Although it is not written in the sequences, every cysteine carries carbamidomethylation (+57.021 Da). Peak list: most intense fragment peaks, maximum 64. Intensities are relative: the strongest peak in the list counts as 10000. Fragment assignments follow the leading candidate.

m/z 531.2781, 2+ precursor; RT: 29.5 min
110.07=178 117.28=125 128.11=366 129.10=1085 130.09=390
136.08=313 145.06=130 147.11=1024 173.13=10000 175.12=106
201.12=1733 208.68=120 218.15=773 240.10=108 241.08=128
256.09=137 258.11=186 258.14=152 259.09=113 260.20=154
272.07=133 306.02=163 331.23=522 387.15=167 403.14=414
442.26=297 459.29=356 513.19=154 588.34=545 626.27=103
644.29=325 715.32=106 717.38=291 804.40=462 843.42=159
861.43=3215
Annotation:
y1+: 147.11
y2+: 218.15
y3+: 331.23
y4+: 459.29
y5+: 588.34
y6+: 717.38
y7+: 804.40
y8+: 861.43
b2+: 201.12
b3+: 258.14
y1-H2O+: 129.10
y1-NH3+: 130.09
y4-NH3+: 442.26
y8-H2O+: 843.42
a2+: 173.13
int GS: 145.06
int EQ-H2O: 240.10
int EE-H2O: 241.08
int EQ: 258.11
int EE: 259.09
int EEQ: 387.15
int GSEE: 403.14
Sequence: SLGSEEQIAK
Match confidence: 99%
Mods: none; Theoretical neutral mass: 1060.5401 Da; Error: +1.5 ppm; Explained intensity: 90%; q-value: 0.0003; Stretches of unproven order: S1-L2

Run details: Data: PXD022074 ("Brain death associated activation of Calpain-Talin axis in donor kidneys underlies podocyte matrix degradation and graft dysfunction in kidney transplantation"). The specimen is from Homo sapiens. Recorded for this sample: run type: fraction series; material: kidney cortex biopsy, pooled; fraction: gel slice 10. Proteins were proteolysed with trypsin. For these measurements the instrument was Q Exactive HF.